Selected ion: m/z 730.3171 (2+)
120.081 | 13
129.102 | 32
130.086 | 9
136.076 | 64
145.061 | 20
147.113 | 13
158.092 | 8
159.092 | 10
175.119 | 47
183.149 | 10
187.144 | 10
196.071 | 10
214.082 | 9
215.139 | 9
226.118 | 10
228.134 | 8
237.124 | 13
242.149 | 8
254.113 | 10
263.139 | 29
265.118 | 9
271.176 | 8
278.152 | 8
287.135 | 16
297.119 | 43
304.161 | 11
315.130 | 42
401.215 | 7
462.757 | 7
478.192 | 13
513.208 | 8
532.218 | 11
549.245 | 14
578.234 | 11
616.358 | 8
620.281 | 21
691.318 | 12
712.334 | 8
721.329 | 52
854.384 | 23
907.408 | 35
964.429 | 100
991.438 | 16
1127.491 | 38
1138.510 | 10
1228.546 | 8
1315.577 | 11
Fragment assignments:
y8 964.429
immonium Y 136.076
y6 721.329
y1 175.119
b3-H2O 315.130
y9 1127.491
y7 907.408
y5 620.281
b1 145.061
y2-NH3 287.135
y4 549.245
TY-CO internal 237.124
b4-H2O 478.192
y11 1315.577
y4-NH3 532.218
y2 304.161
immonium W 159.092
TY internal 265.118
b2-H2O 214.082
y10 1228.546
y1-NH3 158.092
Putative peptide: (carb)-TSTYGWTANMER - 99%
Modified residues: carbamylation on the N-terminus | Theoretical neutral mass: 1458.6198 Da | Mass error: -0.1 ppm | Share of listed intensity explained: 62% | Order not shown by the fragments: N9-M10

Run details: Origin (species): Homo sapiens. Note that fragmentation was by HCD.